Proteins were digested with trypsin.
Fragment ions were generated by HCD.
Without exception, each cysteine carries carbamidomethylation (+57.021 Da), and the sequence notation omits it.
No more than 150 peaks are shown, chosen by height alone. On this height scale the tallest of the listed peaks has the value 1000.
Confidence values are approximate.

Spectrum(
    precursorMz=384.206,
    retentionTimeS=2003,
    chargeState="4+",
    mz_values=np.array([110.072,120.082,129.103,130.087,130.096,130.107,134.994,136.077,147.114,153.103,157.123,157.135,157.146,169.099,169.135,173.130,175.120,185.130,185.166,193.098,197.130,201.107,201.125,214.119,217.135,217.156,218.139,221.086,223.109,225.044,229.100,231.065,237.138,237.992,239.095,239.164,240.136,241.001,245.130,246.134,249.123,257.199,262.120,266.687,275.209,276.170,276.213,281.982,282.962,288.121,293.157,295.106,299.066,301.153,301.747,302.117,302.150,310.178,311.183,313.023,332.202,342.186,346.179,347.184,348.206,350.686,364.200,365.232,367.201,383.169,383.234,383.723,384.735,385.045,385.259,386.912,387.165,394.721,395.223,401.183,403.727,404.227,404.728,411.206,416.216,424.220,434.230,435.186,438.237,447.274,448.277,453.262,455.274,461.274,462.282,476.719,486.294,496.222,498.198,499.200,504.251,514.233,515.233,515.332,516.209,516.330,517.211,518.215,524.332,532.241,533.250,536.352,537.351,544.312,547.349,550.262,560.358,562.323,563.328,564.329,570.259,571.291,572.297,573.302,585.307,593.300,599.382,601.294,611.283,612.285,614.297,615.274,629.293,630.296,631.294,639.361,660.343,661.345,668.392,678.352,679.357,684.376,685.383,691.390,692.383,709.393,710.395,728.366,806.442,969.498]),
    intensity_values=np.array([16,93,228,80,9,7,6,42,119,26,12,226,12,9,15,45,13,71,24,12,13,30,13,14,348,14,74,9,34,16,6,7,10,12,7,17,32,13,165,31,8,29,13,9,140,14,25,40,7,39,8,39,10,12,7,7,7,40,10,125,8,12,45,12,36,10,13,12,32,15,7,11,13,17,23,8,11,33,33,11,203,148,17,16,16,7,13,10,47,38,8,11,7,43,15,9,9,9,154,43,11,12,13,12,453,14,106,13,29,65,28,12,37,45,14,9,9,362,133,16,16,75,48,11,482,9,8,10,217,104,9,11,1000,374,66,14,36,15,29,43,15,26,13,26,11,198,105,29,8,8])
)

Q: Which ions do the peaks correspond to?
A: 147.114: y1, 275.209: y2, 461.274: y4, 562.323: y5, 709.393: y6, 237.138: y6³⁺, 806.442: y7, 403.727: y7²⁺, 453.262: y8²⁺, 401.183: b3, 516.209: b4, 629.293: b5, 728.366: b6, 129.103: y1-H2O, 130.087: y1-NH3, 257.199: y2-H2O, 544.312: y5-H2O, 394.721: y7-H2O²⁺, 498.198: b4-H2O, 611.283: b5-H2O, 169.135: int VP-CO, 197.130: int VP, 217.135: int PF-CO, 245.130: int PF, 249.123: int FT, 288.121: int TGE, 346.179: int PFT, 387.165: int RDD, 416.216: int TGEK, 532.241: int PFTGE, 660.343: int PFTGEK, 120.082: F immonium, 130.107: y1-H2O isotope, 218.139: int PF-CO isotope, 246.134: int PF isotope, 276.213: y2 isotope, 347.184: int PFT isotope, 395.223: y7-H2O²⁺ isotope, 404.227: y7²⁺ isotope, 404.728: y7²⁺ 2nd isotope, 499.200: b4-H2O isotope, 517.211: b4 isotope, 518.215: b4 2nd isotope, 563.328: y5 isotope, 564.329: y5 2nd isotope, 612.285: b5-H2O isotope, 630.296: b5 isotope, 631.294: b5 2nd isotope, 661.345: int PFTGEK isotope, 710.395: y6 isotope

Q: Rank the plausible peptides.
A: ERDDLVPFTGEKK
Probability correct: 99%

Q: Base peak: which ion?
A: For m/z 629.293, the assignment is b5: the first 5 residues (ERDDL), charge 1+.

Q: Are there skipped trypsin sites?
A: 2 (after R2 and K12).

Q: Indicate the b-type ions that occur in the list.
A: b3, b4, b5 and b6.

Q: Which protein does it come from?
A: Tropomodulin-4 (TMOD4, Q9NZQ9), residues 81 to 93.